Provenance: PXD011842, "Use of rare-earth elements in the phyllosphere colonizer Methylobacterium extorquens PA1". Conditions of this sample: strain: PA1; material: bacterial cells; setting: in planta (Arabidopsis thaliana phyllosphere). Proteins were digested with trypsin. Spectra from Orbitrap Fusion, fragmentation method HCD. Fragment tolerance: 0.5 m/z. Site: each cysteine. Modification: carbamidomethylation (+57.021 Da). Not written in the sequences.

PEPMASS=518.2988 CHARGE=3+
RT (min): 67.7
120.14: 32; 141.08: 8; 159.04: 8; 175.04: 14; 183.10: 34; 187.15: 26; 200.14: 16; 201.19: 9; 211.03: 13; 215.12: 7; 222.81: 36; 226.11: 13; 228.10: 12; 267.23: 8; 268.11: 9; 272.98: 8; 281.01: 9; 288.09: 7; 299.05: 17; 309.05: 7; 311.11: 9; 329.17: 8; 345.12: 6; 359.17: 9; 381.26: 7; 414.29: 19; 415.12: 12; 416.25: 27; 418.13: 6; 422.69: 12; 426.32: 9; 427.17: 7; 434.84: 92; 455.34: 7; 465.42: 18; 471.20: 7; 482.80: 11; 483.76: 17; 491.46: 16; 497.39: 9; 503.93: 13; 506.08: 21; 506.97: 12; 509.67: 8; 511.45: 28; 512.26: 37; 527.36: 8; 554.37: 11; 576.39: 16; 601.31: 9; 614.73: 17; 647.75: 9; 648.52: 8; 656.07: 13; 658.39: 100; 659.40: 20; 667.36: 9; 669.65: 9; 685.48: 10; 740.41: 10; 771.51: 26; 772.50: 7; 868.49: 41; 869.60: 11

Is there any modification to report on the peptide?
No.

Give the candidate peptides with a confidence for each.
GSVQSIIPLGGQGALR
Confidence in the match: 99%
Alternative assignments: none in contention

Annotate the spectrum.
175.04 y1
226.11 b3-H2O
288.09 y2
359.17 y3
416.25 y4
434.84 y9²⁺
491.46 y10²⁺
512.26 prec-H2O³⁺
527.36 y5-NH3
601.31 y6
658.39 y7
659.40 y7 13C
667.36 b7-H2O
685.48 b7
771.51 y8
772.50 y8 13C
868.49 y9
869.60 y9 13C

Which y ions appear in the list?
y1, y2, y3, y4, y6, y7, y8, y9 and y10.

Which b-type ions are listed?
b7.